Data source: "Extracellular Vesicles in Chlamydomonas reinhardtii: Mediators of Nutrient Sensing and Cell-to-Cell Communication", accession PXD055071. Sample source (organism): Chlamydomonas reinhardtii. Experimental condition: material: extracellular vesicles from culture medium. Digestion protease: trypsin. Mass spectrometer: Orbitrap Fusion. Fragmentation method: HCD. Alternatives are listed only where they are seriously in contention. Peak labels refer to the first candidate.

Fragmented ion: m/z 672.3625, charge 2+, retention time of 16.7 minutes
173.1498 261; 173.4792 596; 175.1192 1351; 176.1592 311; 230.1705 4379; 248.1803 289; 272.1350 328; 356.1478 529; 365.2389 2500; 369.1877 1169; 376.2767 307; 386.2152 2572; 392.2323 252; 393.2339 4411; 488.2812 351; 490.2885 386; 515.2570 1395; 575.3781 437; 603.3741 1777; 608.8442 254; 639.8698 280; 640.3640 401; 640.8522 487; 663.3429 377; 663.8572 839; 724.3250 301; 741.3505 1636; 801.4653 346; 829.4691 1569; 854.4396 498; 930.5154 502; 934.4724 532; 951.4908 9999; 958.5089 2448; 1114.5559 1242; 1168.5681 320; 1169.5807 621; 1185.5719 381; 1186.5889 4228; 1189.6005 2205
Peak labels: 175.1192 y1, 386.2152 y3, 515.2570 y4, 741.3505 y6, 854.4396 y7, 951.4908 y8, 393.2339 b1, 490.2885 b2, 603.3741 b3, 829.4691 b5, 958.5089 b6, 272.1350 y2-NH3, 369.1877 y3-NH3, 724.3250 y6-NH3, 934.4724 y8-NH3, 365.2389 a1, 575.3781 a3, 930.5154 a6, 663.8572 precursor-NH3++, 356.1478 int(PEE), 230.1705 tag ion
Best match: [+229.1629]-YPLPEEPNR
Probability correct: 0.99
PTMs: a TMT 6/10/11-plex tag on the N-terminus | Elemental formula: C58[13C]4H95N14[15N]O18 | Share of listed intensity explained: 75% | Bond coverage: 6 of 8 | Species: Chlamydomonas reinhardtii | Precursor neutral mass: 1342.710 Da | Residues whose order the peaks leave open: P4-E5, P7-N8